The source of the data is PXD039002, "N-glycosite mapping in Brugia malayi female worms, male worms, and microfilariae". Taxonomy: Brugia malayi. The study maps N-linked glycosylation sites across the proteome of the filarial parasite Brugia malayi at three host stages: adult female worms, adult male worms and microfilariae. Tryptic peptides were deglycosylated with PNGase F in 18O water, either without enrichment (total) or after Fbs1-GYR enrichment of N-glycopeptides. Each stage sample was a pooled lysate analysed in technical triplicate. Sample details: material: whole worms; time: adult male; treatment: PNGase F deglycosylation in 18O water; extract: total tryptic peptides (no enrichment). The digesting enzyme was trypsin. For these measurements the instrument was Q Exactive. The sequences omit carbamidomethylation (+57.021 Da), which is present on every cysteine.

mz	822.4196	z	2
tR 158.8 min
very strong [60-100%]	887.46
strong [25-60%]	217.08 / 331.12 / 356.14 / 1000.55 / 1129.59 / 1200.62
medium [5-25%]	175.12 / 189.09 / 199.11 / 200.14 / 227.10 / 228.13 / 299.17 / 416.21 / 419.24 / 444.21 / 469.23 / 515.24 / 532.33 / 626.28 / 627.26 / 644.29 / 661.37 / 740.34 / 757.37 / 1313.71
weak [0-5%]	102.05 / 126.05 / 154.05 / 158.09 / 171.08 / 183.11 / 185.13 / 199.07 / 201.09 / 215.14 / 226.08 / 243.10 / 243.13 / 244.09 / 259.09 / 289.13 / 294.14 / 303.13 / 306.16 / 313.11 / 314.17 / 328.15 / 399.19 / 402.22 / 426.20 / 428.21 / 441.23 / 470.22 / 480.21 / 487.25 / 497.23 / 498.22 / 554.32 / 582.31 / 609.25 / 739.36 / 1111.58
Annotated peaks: 102.05 is imm. E | 158.09 is y_1-NH3 | 175.12 is y_1 | 185.13 is internal LA | 189.09 is a_2 | 199.07 is b_2-H2O | 199.11 is internal PE-CO | 200.14 is internal NL-CO | 201.09 is internal AE | 215.14 is internal EI-CO | 217.08 is b_2 | 226.08 is internal EN-H2O | 227.10 is internal PE | 228.13 is internal NL | 243.13 is internal EI | 244.09 is internal EN | 259.09 is internal EE | 289.13 is y_2-NH3 | 299.17 is internal NLA | 303.13 is a_3 | 306.16 is y_2 | 313.11 is b_3-H2O | 314.17 is internal LAE | 331.12 is b_3 | 356.14 is internal PEE | 402.22 is y_3-NH3 | 416.21 is a_4 | 419.24 is y_3 | 426.20 is b_4-H2O | 428.21 is internal ENLA | 444.21 is b_4 | 469.23 is internal EIPE | 487.25 is a_5 | 497.23 is b_5-H2O | 498.22 is b_5-NH3 | 515.24 is b_5 | 532.33 is y_4 | 582.31 is internal PEEIL | 626.28 is b_6-H2O | 627.26 is b_6-NH3 | 644.29 is b_6 | 661.37 is y_5 | 739.36 is b_7-H2O | 740.34 is b_7-NH3 | 757.37 is b_7 | 887.46 is y_7 | 1000.55 is y_8 | 1111.58 is y_9-H2O | 1129.59 is y_9 | 1200.62 is y_10 | 1313.71 is y_11
Leading candidate: SENLAEIPEEILMR
Posterior probability: 99%
Mods: none
Chemical formula: C70H118N18O25S
Calculated mass: 1642.8236 Da
Error: +0.6 ppm
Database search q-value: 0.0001
Order not shown by the fragments: S1-E2, P8-E9